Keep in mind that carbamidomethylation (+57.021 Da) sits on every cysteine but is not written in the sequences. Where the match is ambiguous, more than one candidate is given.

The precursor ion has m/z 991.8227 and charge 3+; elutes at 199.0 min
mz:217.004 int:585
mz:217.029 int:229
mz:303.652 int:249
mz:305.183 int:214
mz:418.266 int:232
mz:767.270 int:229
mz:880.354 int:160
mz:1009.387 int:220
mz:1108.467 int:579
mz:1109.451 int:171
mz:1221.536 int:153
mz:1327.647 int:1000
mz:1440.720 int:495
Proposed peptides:
  DTYEEELEVLLAQIGDNYAELFLSAK, 0.90
Modified residues: none
Calculated monoisotopic mass: 2972.4543 Da
Error: -2.7 ppm
Intensity explained: 73%
Cleavages seen: 9 of 25
Organism: Streptococcus mutans
Observed mass: 2972.446 Da
Residues whose order the peaks leave open: D1-E6, L11-Q13, G15-F22, S24-K26
Ions assigned: y3 305.183 | y4 418.266 | b6 767.270 | b7 880.354 | b8 1009.387 | b9 1108.467 | b10 1221.536 | y12 1327.647 | y13 1440.720

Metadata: The sample derives from Streptococcus mutans serotype C. Recorded for this sample: material: cytoplasmic membrane; medium: Terleckyj defined medium; genotype: srtA deletion. Digest: trypsin. Acquisition was done on Q Exactive HF.